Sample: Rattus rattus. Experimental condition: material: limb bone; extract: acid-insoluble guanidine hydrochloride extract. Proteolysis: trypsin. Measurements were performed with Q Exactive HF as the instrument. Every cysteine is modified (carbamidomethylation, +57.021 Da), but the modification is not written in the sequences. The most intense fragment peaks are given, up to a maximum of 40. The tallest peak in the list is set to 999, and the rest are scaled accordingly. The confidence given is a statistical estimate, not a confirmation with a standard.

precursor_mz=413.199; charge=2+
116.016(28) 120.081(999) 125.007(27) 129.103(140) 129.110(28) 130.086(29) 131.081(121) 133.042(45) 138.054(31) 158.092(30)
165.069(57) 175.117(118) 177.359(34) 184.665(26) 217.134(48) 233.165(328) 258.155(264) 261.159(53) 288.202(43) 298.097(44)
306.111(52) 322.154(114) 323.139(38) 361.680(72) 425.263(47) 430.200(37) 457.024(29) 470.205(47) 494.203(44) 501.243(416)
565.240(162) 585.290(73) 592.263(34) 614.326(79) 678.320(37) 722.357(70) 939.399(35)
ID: FLAGDM(+15.99)R (99%)
Modified residues: oxidation on M6
Monoisotopic mass: 824.3851 Da
Intensity explained: 68%
Protein match: Myeloperoxidase (Mpo, A0A0G2K1A2)
Location: 374-380
Precursor neutral mass: 824.383 Da
Annotated peaks: F immonium 120.081, y1-NH3 158.092, y1 175.117, a2 233.165, y2-CH4SO 258.155, b2 261.159, y2 322.154, y4 494.203, y5-CH4SO 501.243, y5 565.240, y6-CH4SO 614.326, y6 678.320